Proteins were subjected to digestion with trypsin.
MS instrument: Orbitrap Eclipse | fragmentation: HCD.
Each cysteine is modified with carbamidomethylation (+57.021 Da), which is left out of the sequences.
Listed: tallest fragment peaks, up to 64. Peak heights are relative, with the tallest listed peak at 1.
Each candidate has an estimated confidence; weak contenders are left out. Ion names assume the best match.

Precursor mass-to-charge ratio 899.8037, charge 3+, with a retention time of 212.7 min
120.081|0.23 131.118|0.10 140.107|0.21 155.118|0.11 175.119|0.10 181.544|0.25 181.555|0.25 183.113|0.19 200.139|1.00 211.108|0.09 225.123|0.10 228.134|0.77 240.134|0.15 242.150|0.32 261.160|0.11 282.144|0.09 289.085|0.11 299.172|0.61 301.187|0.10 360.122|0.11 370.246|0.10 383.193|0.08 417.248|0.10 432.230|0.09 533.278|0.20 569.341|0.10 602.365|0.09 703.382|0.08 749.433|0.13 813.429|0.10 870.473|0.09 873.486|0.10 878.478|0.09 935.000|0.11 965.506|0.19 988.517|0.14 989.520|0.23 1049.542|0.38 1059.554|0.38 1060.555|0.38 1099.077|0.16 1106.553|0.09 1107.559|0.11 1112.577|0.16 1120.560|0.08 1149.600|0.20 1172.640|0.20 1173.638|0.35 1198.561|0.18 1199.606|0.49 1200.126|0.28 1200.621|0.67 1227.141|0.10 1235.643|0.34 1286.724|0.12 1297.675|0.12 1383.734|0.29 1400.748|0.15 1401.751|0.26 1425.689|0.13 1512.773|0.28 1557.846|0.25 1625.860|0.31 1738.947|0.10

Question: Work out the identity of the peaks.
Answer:
a2 200.14
b2 228.13
y20 2+ M+1 1200.62
b3 299.17
y10 1199.61
y17 2+ 1049.54
y21 2+ 1235.64
y13 1625.86
y11 1383.73
y12 1512.77
y20 2+ 1200.13
imm. F 120.08
y19 2+ 1149.60
y8 965.51
y18 2+ 1099.08
y9 1112.58
y6 749.43
y1 175.12
y13 2+ 813.43
y21-NH3 2+ 1227.14
y14 1738.95
y3 417.25
y5 602.37
b3-NH3 282.14
b2-NH3 211.11
y7 878.48
b4-NH3 383.19

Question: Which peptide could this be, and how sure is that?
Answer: {"NLATTVTEEILEK[Propionyl]SFSEFGKLER": "90%"}

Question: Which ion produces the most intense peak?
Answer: You are looking at a2 at m/z 200.139, which corresponds to the first 2 residues (NL), charge 1+, minus CO.

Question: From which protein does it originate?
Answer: Heterogeneous nuclear ribonucleoprotein R (HNRNPR, O43390, Homo sapiens), residues 347 to 369.